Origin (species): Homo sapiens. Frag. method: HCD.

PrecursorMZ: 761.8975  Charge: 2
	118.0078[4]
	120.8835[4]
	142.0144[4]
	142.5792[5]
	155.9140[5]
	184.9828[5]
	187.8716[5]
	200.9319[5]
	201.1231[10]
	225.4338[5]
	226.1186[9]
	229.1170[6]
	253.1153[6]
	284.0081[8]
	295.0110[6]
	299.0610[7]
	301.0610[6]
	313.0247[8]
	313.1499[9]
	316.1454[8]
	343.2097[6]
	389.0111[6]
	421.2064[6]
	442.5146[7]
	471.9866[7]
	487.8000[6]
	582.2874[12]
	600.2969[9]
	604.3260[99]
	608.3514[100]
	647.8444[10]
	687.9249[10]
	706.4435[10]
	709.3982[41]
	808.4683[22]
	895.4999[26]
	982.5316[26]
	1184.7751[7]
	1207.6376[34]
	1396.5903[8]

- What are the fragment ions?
  y_3 (343.2097); y_6 (608.3514); y_7 (709.3982); y_8 (808.4683); y_9 (895.4999); y_10 (982.5316); y_13 (1207.6376); y_13 2+ (604.3260); y_14 2+ (647.8444); b_2 (229.1170); a_2 (201.1231); PGA internal (226.1186); SPGA internal (313.1499)

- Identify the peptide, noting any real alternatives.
  DLSPGASSVTPPAPAR [0.99]

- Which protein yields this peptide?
  Tumor necrosis factor receptor superfamily member 9 (TNFRSF9, Q07011), residues 164 to 179.

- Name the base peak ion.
  The peak at m/z 608.3514 is assigned to y_6, which represents the last 6 residues (PPAPAR), charge 1+.